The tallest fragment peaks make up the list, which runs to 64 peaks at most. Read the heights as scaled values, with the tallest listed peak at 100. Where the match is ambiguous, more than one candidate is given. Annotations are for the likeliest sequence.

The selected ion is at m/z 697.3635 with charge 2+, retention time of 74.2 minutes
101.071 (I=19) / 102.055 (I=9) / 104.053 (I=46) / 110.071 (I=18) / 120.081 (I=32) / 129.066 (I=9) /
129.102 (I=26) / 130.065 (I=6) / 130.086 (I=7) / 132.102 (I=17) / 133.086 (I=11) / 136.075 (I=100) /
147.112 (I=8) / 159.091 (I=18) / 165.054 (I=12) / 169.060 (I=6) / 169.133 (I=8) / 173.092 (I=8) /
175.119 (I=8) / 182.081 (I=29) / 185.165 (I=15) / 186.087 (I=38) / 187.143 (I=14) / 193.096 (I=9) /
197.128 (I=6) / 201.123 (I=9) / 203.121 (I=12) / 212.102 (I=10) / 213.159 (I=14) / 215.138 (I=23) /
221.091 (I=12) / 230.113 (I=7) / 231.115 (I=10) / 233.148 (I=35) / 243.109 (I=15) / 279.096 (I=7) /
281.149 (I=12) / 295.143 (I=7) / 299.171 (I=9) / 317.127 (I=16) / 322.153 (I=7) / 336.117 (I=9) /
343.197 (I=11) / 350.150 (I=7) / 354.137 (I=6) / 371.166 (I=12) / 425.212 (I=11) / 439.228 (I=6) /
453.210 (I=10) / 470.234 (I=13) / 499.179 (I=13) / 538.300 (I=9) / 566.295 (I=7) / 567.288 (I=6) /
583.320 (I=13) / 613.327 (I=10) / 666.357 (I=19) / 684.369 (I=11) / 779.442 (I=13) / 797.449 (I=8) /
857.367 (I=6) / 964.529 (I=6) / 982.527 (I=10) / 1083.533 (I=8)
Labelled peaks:
182.08: y1
281.15: y2
129.07: b2
186.09: b3
243.11: b4
371.17: b5
470.23: b6
583.32: b7
684.37: b8
797.45: b9
982.53: b11
354.14: b5-17
453.21: b6-17
566.30: b7-17
666.36: b8-18
779.44: b9-18
101.07: a2
185.17: int. VL-28
187.14: int. LT-28
197.13: int. LT-18
203.12: int. MV-28
213.16: int. VL
215.14: int. LT
231.12: int. MV
299.17: int. IGQ
317.13: int. GQM
104.05: imm M
136.08: imm Y
Likeliest peptide: AGGGQVLTIGQMVY, probability 99%
Modifications: none | Elemental formula: C61H100N16O19S | Theoretical neutral mass: 1392.7071 Da | Precursor mass error: +3.8 ppm | Share of listed intensity explained: 56% | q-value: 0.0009 | Measured neutral mass: 1392.712 Da | Stretches of unproven order: A1-G2, G10-Q11

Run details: The sample originates from Drosophila melanogaster. Protease for the digest: trypsin. Instrument and fragmentation method: Q Exactive, HCD.